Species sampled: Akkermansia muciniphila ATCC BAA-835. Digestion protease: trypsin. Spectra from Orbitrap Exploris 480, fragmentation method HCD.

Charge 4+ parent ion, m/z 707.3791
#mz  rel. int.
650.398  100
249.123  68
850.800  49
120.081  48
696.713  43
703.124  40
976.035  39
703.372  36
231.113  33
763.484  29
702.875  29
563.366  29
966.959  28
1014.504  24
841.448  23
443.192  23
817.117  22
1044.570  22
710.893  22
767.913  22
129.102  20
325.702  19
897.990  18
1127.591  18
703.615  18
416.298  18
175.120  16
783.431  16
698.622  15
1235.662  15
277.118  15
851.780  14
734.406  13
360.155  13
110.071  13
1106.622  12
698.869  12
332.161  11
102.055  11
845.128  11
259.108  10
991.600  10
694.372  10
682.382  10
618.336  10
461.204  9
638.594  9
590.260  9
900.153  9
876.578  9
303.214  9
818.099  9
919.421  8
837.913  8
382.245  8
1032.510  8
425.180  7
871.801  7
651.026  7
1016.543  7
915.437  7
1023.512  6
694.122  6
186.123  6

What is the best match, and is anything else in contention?
EFTTFLHGVLFNGKEDDLLSFLKR
Match confidence: 99%
Competing matches: none in contention

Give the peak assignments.
a(1) = 102.055, immonium H = 110.071, immonium F = 120.081, y(1) = 175.120, internal-GK = 186.123, a(2) = 249.123, b(2)-H2O = 259.108, b(2) = 277.118, y(2) = 303.214, y(5)^2+ = 325.702, b(3)-H2O = 360.155, y(6)^2+ = 382.245, y(3) = 416.298, b(4)-H2O = 461.204, y(4) = 563.366, y(10)^2+ = 618.336, y(5) = 650.398, y(17)^3+ = 651.026, y(11)^2+ = 682.382, y(18)^3+ = 696.713, parent-H2O^4+ = 702.875, parent-NH3^4+ = 703.124, parent-NH3^4+ 13C = 703.372, y(12)^2+ = 710.893, y(19)^3+ = 734.406, y(6) = 763.484, y(13)^2+ = 767.913, y(20)^3+ = 783.431, y(21)^3+ = 817.117, y(14)^2+ = 841.448, y(22)^3+ = 850.800, y(15)^2+ = 897.990, b(8)-H2O = 915.437, b(17)-H2O^2+ = 966.959, y(17)^2+ = 976.035, y(8) = 991.600, b(9)-H2O = 1014.504, b(9) = 1032.510, y(18)^2+ = 1044.570, y(9) = 1106.622, b(10)-H2O = 1127.591, y(10) = 1235.662

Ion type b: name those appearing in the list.
b2 and b9.

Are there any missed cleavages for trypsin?
Yes, 2: after K14 and K23.